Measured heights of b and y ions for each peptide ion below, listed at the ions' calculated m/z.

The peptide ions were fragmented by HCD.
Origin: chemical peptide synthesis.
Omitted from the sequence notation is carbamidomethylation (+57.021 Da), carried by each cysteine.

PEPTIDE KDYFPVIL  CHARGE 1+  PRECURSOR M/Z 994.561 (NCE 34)
244.129 (77%) <b2>
245.186 (47%) <y2>
344.254 (3%) <y3>
407.193 (26%) <b3>
441.307 (71%) <y4>
554.261 (100%) <b4>
588.376 (15%) <y5>
651.314 (12%) <b5>
750.382 (37%) <b6>
863.466 (31%) <b7>

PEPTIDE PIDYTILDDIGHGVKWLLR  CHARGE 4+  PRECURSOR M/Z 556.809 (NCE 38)
175.119 (63%) <y1>
211.144 (48%) <b2>
288.203 (19%) <y2>
294.187 (6%) <y4^2>
326.171 (100%) <b3>
401.287 (26%) <y3>
436.279 (6%) <y7^2>
489.234 (28%) <b4>
504.809 (49%) <y8^2>
533.319 (44%) <y9^2>
587.366 (37%) <y4>
589.861 (51%) <y10^2>
590.282 (36%) <b5>
647.375 (33%) <y11^2>
703.366 (7%) <b6>
704.888 (53%) <y12^2>
715.461 (37%) <y5>
761.430 (33%) <y13^2>
814.530 (17%) <y6>
817.972 (2%) <y14^2>
868.496 (2%) <y15^2>
871.551 (89%) <y7>
1008.610 (14%) <y8>
1065.632 (32%) <y9>

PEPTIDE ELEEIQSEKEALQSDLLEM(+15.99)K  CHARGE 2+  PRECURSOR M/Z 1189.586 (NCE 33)
147.113 (11%) <y1>
243.134 (39%) <b2>
294.148 (91%) <y2>
372.177 (61%) <b3>
423.191 (46%) <y3>
501.219 (100%) <b4>
536.275 (39%) <y4>
614.303 (39%) <b5>
649.359 (48%) <y5>
742.362 (17%) <b6>
764.386 (17%) <y6>
829.394 (15%) <b7>
851.418 (46%) <y7>
865.410 (20%) <b15^2>
882.938 (13%) <y15^2>
939.480 (20%) <y16^2>
958.436 (13%) <b8>
979.477 (24%) <y8>
1004.001 (11%) <y17^2>
1068.522 (4%) <y18^2>
1086.531 (4%) <b9>
1092.561 (26%) <y9>
1116.533 (4%) <b19^2>
1125.064 (4%) <y19^2>
1163.598 (24%) <y10>
1215.574 (30%) <b10>
1286.611 (26%) <b11>
1292.640 (22%) <y11>
1399.695 (20%) <b12>
1420.735 (13%) <y12>
1549.778 (4%) <y13>
1636.810 (13%) <y14>
1729.813 (4%) <b15>

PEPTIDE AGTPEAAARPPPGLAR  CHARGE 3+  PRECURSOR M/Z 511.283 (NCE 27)
129.066 (2%) <b2>
175.119 (1%) <y1>
230.114 (10%) <b3>
354.214 (2%) <y7^2>
432.264 (1%) <y8^2>
467.783 (5%) <y9^2>
503.301 (11%) <y10^2>
513.314 (1%) <y5>
538.820 (36%) <y11^2>
603.341 (30%) <y12^2>
651.867 (100%) <y13^2>
702.391 (4%) <y14^2>
707.420 (5%) <y7>
730.902 (6%) <y15^2>

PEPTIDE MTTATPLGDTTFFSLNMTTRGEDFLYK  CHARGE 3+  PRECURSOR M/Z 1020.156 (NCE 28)
147.113 (8%) <y1>
233.095 (11%) <b2>
310.176 (16%) <y2>
334.143 (7%) <b3>
405.180 (11%) <b4>
423.260 (5%) <y3>
506.228 (9%) <b5>
570.329 (20%) <y4>
685.356 (3%) <y5>
837.911 (3%) <y14^2>
871.420 (3%) <y7>
911.446 (4%) <y15^2>
984.980 (5%) <y16^2>
1035.504 (7%) <y17^2>
1086.027 (12%) <y18^2>
1123.035 (4%) <b21^2>
1143.541 (5%) <y19^2>
1172.052 (28%) <y20^2>
1228.594 (11%) <y21^2>
1229.616 (9%) <y10>
1277.120 (100%) <y22^2>
1327.644 (16%) <y23^2>
1360.657 (3%) <y11>
1363.162 (3%) <y24^2>
1413.686 (4%) <y25^2>
1474.699 (5%) <y12>
1587.784 (4%) <y13>
1674.816 (4%) <y14>
1821.884 (5%) <y15>

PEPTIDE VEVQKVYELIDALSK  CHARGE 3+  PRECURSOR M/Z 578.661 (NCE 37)
147.113 (17%) <y1>
229.118 (100%) <b2>
234.145 (59%) <y2>
267.150 (1%) <y5^2>
328.187 (7%) <b3>
342.208 (9%) <b6^2>
347.229 (22%) <y3>
418.266 (44%) <y4>
456.245 (5%) <b4>
533.293 (60%) <y5>
584.340 (14%) <b5>
639.869 (16%) <y11^2>
646.377 (49%) <y6>
683.409 (16%) <b6>
703.898 (2%) <y12^2>
753.432 (5%) <y13^2>
759.461 (36%) <y7>
817.954 (5%) <y14^2>
846.472 (5%) <b7>
888.504 (27%) <y8>
975.515 (10%) <b8>
1051.567 (57%) <y9>
1088.599 (5%) <b9>
1150.635 (29%) <y10>
1278.730 (13%) <y11>

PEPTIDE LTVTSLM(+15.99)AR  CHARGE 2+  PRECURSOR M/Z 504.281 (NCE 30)
175.119 (6%) <y1>
215.139 (41%) <b2>
246.156 (5%) <y2>
297.157 (2%) <y5^2>
314.207 (17%) <b3>
347.681 (4%) <y6^2>
393.191 (10%) <y3>
397.215 (3%) <y7^2>
415.255 (6%) <b4>
506.276 (29%) <y4>
593.308 (100%) <y5>
694.355 (100%) <y6>
793.424 (68%) <y7>
894.471 (21%) <y8>